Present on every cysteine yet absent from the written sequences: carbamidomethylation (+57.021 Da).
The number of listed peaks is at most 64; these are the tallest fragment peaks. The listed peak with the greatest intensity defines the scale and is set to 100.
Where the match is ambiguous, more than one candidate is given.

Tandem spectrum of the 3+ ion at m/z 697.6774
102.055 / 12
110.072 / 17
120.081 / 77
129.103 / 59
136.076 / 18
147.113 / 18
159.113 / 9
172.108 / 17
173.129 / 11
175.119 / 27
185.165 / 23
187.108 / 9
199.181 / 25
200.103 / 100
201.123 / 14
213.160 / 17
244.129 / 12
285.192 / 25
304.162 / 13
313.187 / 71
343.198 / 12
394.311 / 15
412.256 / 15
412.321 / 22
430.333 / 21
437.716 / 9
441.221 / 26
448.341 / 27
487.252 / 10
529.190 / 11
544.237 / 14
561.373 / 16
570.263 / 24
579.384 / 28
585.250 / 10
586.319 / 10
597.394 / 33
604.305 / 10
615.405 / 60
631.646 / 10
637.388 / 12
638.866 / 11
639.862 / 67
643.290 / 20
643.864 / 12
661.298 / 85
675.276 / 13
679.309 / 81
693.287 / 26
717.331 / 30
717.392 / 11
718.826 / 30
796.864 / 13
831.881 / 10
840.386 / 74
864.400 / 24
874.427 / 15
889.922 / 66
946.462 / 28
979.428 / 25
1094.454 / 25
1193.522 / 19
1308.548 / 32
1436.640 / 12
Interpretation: [Carbamyl]-GVIVSGVKDVDDFFEHER
Probability correct: 99%
Elemental formula: C92H139N25O31
Precursor error: +1.7 ppm
Explained intensity: 53%
Backbone bonds with an ion: 15 of 17
Taxon: Homo sapiens
Fragment matches: 102.055 Imm-E, 110.072 Imm-H, 120.081 Imm-F, 159.113 internal VS-CO, 172.108 a2, 175.119 y1, 185.165 internal VI-CO, 187.108 internal VS, 200.103 b2, 213.160 internal VI, 244.129 internal KD, 285.192 a3, 304.162 y2, 313.187 b3, 343.198 internal VKD, 412.256 b4, 441.221 y3, 570.263 y4, 717.331 y5, 718.826 y11²⁺, 796.864 y13²⁺, 831.881 y14-NH3²⁺, 840.386 y14²⁺, 864.400 y6, 889.922 y15²⁺, 946.462 y16²⁺, 979.428 y7, 1094.454 y8, 1193.522 y9, 1308.548 y10, 1436.640 y11

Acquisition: This sample is of Homo sapiens origin. The sample: material: bladder tissue; method: LC-MS/MS, Q Exactive HF. Note that fragmentation was by HCD.